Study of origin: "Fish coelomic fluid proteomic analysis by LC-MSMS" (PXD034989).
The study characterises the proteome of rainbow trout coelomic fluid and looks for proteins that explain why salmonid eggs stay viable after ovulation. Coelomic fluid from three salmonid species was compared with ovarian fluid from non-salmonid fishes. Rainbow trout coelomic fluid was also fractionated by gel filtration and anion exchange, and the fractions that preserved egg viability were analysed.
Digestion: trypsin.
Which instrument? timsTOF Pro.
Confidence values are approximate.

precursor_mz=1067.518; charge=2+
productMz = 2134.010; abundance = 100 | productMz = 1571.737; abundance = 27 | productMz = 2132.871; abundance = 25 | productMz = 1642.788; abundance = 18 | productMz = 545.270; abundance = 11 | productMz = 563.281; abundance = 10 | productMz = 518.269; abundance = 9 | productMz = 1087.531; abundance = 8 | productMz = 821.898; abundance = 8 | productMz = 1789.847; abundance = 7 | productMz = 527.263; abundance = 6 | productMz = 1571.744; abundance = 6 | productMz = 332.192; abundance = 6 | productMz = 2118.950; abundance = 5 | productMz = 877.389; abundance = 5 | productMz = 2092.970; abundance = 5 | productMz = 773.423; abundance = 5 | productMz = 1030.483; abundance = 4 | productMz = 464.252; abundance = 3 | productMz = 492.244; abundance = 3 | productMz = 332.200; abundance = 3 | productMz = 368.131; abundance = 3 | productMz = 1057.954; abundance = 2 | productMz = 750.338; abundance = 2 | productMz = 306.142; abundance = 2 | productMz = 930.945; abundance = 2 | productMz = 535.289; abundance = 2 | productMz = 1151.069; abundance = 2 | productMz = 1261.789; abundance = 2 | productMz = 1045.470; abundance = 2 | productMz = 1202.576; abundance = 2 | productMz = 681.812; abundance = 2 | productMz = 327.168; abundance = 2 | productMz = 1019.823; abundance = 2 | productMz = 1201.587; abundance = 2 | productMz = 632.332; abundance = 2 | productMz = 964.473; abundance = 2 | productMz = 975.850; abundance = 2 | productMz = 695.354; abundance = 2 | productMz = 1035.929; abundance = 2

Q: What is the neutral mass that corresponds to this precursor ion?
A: The calculation (m/z − 1.00728) × 2 returns 2133.021 Da.

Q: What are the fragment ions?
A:
- y3, 332.192
- y4, 518.269
- y7, 877.389
- y9, 1087.531
- y10, 1201.587
- y13, 1571.744
- y14, 1642.788
- y14 2+, 821.898
- y15, 1789.847
- y16 2+, 930.945
- b5, 492.244
- b6, 563.281
- b8, 773.423
- b4-H2O, 327.168
- b6-H2O, 545.270
- a5, 464.252
- a6, 535.289
- p, 2134.010
- internal SAF, 306.142
- internal PIC(cam)NPI, 695.354

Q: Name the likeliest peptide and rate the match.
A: SVSAFAPIC(cam)NPIQC(cam)AWGQK
Probability: 0.99
Runners-up: nothing close

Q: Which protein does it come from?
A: S-formylglutathione hydrolase (LOC113053261, A0A6P6KRX3, Carassius auratus), residues 202 to 220 (shared; other genes: 7).

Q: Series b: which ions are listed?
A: b5, b6 and b8.

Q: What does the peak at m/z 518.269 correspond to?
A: The annotation at m/z 518.269 is y4, which stands for the last 4 residues (WGQK), charge 1+.